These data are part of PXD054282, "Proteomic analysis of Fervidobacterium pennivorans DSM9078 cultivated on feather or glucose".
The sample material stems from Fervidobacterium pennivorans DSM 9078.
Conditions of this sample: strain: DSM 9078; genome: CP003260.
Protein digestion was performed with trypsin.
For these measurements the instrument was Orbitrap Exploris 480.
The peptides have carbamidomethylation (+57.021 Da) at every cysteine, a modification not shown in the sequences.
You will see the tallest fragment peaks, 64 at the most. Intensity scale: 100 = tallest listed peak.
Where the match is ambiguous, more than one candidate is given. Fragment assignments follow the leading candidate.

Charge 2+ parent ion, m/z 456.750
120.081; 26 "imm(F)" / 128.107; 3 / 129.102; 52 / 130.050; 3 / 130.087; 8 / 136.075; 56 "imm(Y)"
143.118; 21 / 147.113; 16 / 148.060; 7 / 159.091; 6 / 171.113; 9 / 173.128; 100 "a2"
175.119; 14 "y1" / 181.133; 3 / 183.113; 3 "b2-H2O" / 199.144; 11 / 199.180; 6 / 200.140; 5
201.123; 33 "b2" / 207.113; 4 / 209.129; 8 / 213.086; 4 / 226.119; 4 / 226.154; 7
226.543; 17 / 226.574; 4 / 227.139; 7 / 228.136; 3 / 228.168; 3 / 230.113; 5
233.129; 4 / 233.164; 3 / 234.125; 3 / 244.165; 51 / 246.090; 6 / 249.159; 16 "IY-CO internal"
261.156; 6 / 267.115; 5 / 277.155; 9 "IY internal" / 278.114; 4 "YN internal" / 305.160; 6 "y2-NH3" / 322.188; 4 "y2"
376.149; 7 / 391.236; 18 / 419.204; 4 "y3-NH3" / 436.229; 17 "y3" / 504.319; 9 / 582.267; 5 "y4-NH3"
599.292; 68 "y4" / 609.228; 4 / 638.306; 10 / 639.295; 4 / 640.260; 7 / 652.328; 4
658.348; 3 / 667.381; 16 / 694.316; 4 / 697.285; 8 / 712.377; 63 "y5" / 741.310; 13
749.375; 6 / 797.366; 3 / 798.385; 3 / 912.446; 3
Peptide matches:
  SLIYNFR 0.99
Chemical formula: C43H65N11O11 | Monoisotopic mass: 911.4865 Da | Explained intensity: 51% | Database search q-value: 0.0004 | Protein: ECF transporter S component (Ferpe_1684, H9UDZ9) | Location: 182-188 | Organism: Fervidobacterium pennivorans | Order taken from the database: S1-L2